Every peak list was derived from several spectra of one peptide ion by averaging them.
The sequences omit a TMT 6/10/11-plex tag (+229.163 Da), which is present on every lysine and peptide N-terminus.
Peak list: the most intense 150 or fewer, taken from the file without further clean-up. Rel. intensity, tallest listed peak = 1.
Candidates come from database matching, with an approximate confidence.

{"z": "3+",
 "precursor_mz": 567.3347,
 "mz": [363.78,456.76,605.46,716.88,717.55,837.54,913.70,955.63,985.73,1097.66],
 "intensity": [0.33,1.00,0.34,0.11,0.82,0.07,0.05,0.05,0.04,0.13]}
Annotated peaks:
m/z 456.76: b5++
m/z 717.55: y4
m/z 363.78: b4++
m/z 955.63: a6
Peptide: RPENWALVEK (confidence 90%)
Modified residues: only the fixed ones | Formula: C72[13C]8H128N18[15N]2O20 | Bond coverage: 3 of 9 | Order not fixed by the main ion series: R1-N4, L7-K10

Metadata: Taxon: Zea mays. The peptide ions were fragmented by CID. Fragment masses are of low resolution, good to about 0.5 m/z.